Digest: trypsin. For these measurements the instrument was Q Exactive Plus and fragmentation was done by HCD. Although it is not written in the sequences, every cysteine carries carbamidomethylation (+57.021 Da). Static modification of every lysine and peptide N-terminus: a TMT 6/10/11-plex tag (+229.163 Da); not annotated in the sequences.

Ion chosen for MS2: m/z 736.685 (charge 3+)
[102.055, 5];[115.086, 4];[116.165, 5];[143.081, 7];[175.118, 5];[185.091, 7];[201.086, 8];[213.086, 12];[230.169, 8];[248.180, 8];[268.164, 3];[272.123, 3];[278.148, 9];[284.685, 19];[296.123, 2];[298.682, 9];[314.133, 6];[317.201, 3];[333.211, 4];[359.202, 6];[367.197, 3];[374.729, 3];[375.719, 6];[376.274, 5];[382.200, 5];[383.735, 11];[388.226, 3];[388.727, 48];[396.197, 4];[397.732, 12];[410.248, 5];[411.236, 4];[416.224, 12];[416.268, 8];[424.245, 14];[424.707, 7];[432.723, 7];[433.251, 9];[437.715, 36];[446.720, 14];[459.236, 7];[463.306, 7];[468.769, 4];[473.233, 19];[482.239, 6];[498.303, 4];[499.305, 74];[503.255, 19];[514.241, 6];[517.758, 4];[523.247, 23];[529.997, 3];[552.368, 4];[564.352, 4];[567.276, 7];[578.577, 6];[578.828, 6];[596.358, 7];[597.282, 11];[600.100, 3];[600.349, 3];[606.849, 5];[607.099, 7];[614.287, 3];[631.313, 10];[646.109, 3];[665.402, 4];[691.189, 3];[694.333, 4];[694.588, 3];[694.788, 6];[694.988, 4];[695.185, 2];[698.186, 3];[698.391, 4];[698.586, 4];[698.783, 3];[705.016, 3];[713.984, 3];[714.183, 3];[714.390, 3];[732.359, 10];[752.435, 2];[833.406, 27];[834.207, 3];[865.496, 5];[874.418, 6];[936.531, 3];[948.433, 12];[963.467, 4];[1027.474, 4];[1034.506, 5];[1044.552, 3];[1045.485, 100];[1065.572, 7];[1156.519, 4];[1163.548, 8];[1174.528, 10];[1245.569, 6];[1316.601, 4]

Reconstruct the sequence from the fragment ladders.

With a charge of 3+, the precursor at m/z 736.685 amounts to 2207.033 Da as a neutral molecule.

y series from the C-terminal end, starting value H2O + H+ (19.018):
y1 175.118: +156.100 = R
y3 359.202: +184.084 = possibly P + S
y4 416.224: +57.022 = G
y5 503.255: +87.031 = S
y6 631.313: +128.058 = Q
y7 732.359: +101.046 = T
y8 833.406: +101.047 = T
y9 948.433: +115.027 = D
y10 1045.485: +97.052 = P
y11 1174.528: +129.043 = E
y12 1245.569: +71.041 = A
y13 1316.601: +71.032 = A
Last y ion to MH+: 891.44 = a gap, not read here

b series, read from the N-terminus, beginning at a proton (1.007):
b1 317.201: +316.194 = S with the terminal +229.16
b2 416.268: +99.067 = V
b3 597.282: +181.014 = T(+79.97)
b4 694.333: +97.051 = P
b? 963.467: +269.134 = a gap, not read here
b? 1034.506: +71.039 = A
b? 1163.548: +129.042 = E

Between the cleavages of b 694.333 and y 1316.601, by the precursor mass: 198.11 = possibly P + T

So far the sequence reads SVT[Phospho]P<198.11>AAEPDTTQSG<184.084>R, with masses in place of the unread parts.

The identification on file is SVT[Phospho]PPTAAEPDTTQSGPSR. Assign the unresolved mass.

198.11 Da is PT, whose residues add up to 198.100.
184.084 Da is PS, whose residues add up to 184.085.
Calculated mass 2207.031 Da; observed 2207.033 Da.

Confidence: firm
Identified fragments:
175.118 y1
359.202 y3
416.224 y4
503.255 y5
631.313 y6
732.359 y7
833.406 y8
948.433 y9
1045.485 y10
523.247 y10 2+
1174.528 y11
1245.569 y12
1316.601 y13
317.201 b1
416.268 b2
597.282 b3
694.333 b4
963.467 b7
1034.506 b8
1163.548 b9
614.287 y6-NH3
1027.474 y10-H2O
514.241 y10-H2O 2+
1156.519 y11-H2O
499.305 b3-H3PO4
596.358 b4-H3PO4
874.418 b6-H2O
865.496 b7-H3PO4
936.531 b8-H3PO4
1065.572 b9-H3PO4
115.086 int. AA-CO
143.081 int. AA
185.091 int. PS
201.086 int. AE
213.086 int. PD
272.123 int. AAE
296.123 int. PDT-H2O
314.133 int. PDT
367.197 int. PPTA
567.276 int. PPTAAE
102.055 E immonium
230.169 cleaved tag